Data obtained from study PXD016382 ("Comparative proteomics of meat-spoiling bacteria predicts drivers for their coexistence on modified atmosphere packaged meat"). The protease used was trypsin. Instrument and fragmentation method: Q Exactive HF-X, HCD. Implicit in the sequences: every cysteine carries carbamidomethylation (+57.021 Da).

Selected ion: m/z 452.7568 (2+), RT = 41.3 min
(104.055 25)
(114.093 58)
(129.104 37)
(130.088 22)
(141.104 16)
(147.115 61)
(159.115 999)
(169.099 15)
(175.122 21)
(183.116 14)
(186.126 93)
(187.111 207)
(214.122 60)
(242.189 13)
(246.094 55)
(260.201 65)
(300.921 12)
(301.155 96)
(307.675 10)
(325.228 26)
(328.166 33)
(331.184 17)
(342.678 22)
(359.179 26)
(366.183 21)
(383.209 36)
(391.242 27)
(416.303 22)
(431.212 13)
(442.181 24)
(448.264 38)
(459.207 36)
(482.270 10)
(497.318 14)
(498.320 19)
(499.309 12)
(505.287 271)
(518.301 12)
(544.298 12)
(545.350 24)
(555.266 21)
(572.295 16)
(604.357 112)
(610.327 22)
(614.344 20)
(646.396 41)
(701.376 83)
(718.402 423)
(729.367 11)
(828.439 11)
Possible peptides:
1) SVNVGGMLK [very high]
Elemental formula: C38H69N11O12S | Precursor mass error: +15.7 ppm | Share of listed intensity explained: 82% | Bond coverage: 7 of 8
Marked peaks:
- 147.115: y1
- 260.201: y2
- 391.242: y3
- 448.264: y4
- 505.287: y5
- 604.357: y6
- 718.402: y7
- 187.111: b2
- 301.155: b3
- 129.104: y1-18
- 130.088: y1-17
- 242.189: y2-18
- 701.376: y7-17
- 169.099: b2-18
- 159.115: a2
- 186.126: internal-VN-28
- 214.122: internal-VN
- 246.094: internal-GGM
- 328.166: internal-NVGG
- 359.179: internal-GGML
- 104.055: Imm-M